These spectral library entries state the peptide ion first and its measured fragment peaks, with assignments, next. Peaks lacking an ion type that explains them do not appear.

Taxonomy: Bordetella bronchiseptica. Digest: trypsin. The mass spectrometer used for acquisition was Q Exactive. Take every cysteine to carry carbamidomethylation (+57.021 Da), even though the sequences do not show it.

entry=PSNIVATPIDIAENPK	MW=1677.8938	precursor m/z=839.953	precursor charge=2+
peak_mz    I          Ion
================================
129.102    37         y1-H2O
130.086    13         y1-NH3
143.118    18         int(VA-CO)
147.113    20         y1
157.097    13         a2
167.082    10         b2-H2O
171.113    22         int(VA)
185.092    14         b2
200.139    15         int(NI-CO)
228.133    14         int(NI)
244.165    19         y2
281.125    35         b3-H2O
299.135    100        b3
315.168    12         int(SNI)
326.170    22         int(PID)
384.224    60         a4
412.220    51         b4
511.289    12         b5
558.286    14         y5
671.374    12         y6
996.537    43         y9
1097.583   22         y10
1168.616   36         y11
1267.686   24         y12
ID confidence: near certain

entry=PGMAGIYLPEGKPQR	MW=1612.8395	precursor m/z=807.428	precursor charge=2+
peak_mz    I          Ion
================================
104.053    17         immonium M
136.076    19         immonium Y
143.118    36         int(GI-CO)
155.082    62         b2
171.113    42         int(GI)
175.119    30         y1
286.122    34         b3
357.159    20         b4
400.229    16         y3
412.220    12         int(PEGK)
414.181    28         b5
499.269    29         a6
527.265    23         b6
585.350    19         y5
662.333    13         a7
690.328    15         b7
811.444    100        y7
924.529    32         y8
1087.593   65         y9
1200.670   10         y10
1257.693   22         y11
ID confidence: near certain